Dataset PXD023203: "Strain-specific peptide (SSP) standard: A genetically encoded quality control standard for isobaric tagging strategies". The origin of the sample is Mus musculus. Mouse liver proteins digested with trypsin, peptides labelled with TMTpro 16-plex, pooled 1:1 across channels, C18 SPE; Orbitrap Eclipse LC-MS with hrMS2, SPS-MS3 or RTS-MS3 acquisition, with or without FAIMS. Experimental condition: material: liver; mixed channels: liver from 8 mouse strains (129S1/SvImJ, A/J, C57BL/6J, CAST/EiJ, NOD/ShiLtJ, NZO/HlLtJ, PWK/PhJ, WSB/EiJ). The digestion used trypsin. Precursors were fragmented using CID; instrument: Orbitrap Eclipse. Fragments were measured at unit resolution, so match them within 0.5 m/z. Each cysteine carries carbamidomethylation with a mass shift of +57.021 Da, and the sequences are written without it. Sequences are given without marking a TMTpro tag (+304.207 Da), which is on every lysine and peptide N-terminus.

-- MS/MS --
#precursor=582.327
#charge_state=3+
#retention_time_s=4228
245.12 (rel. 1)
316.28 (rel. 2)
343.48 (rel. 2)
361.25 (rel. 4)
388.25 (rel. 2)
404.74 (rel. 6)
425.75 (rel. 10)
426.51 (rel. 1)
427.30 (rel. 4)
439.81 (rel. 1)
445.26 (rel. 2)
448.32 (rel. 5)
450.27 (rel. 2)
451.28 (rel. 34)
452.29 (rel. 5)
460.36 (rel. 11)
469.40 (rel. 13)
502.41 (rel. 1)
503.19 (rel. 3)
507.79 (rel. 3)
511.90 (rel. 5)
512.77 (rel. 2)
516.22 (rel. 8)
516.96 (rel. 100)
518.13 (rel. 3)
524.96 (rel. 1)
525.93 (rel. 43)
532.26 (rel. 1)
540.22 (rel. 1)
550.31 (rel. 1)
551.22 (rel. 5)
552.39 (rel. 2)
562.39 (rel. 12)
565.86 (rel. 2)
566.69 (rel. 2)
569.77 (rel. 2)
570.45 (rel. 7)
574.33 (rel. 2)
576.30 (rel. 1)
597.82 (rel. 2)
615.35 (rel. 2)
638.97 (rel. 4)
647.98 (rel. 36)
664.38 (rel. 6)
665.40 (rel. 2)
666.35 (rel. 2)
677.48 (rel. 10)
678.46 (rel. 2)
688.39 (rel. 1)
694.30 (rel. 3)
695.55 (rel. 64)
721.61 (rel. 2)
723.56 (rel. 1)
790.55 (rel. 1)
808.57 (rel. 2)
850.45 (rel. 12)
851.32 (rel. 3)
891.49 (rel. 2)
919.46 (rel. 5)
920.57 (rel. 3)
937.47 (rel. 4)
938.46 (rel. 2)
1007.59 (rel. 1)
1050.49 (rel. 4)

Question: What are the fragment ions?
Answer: 404.74: y4(2+), 425.75: b5(2+), 448.32: y5(2+), 451.28: y1, 452.29: y1 13C, 460.36: b6-H2O(2+), 469.40: b6(2+), 516.96: b7-H2O(2+), 525.93: b7(2+), 551.22: b2, 552.39: b2 13C, 562.39: y2-H2O, 574.33: b8-H2O(2+), 638.97: b9-H2O(2+), 647.98: b9(2+), 664.38: b3, 665.40: b3 13C, 677.48: y3-H2O, 678.46: y3-H2O 13C, 695.55: y3, 850.45: b5, 851.32: b5 13C, 919.46: b6-H2O, 920.57: b6-H2O 13C, 937.47: b6, 938.46: b6 13C, 1050.49: b7

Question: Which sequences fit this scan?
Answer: VM[Oxidation]IGESIDEK [99%]

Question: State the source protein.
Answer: Carbamoyl-phosphate synthase [ammonia], mitochondrial (Cps1, Q8C196), residues 1282 to 1291.

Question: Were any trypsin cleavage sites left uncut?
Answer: None were missed.

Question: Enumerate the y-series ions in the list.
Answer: y1, y3, y4 and y5.